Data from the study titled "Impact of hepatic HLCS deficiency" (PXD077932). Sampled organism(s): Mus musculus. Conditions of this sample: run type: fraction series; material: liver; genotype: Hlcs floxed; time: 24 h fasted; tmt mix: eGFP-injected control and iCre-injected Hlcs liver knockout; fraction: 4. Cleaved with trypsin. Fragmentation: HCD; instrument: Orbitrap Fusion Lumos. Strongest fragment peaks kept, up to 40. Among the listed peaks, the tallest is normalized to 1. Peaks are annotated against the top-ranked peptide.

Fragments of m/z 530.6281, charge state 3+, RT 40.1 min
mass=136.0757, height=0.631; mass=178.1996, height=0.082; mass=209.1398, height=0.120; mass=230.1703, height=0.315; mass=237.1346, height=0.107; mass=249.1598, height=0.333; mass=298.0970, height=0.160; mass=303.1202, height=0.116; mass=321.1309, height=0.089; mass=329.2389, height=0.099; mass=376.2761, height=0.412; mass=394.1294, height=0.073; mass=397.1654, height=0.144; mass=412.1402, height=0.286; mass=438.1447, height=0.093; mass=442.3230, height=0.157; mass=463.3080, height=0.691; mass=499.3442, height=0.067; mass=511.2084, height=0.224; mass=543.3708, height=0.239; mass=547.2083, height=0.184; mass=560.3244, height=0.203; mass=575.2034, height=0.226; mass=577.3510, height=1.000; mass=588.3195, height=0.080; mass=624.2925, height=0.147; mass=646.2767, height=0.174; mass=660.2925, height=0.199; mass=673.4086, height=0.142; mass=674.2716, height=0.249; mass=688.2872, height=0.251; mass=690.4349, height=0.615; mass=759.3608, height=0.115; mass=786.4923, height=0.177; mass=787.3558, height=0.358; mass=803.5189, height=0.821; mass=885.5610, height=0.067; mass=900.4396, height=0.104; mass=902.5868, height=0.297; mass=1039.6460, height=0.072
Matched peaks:
y1 +K(tmt)	376.2761
y2 +S	463.3080
y3 +N	577.3510
y4 +L	690.4349
y5 +L	803.5189
y6 +V	902.5868
y7 +H	1039.6460
b5	688.2872
b6 +V	787.3558
b7 +L	900.4396
y3-NH3	560.3244
y4-NH3	673.4086
y5-NH3	786.4923
y6-NH3	885.5610
a2	249.1598
a5	660.2925
a6	759.3608
int. HV-CO	209.1398
int. HV	237.1346
int. C(cam)H	298.0970
int. C(cam)HV	397.1654
int. NC(cam)H	412.1402
int. YNC(cam)	438.1447
int. NC(cam)HV	511.2084
int. YNC(cam)H	575.2034
immonium Y	136.0757
tag ion	230.1703
Sequence: IYNC(cam)HVLLNSK(tmt), 99%
Modified residues: carbamidomethylation on C4 and a TMT 6/10/11-plex tag on K11
Elemental formula: C68[13C]4H117N18[15N]O19S
Calculated monoisotopic mass: 1588.8598 Da
Intensity explained: 82%
Bond coverage: 7 of 10
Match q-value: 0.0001
Source protein: Deaminated glutathione amidase (Nit1, Q8VDK1)
Protein positions: 138-148
Organism: Mus musculus
Precursor neutral mass: 1588.862 Da
Order taken from the database: I1-C4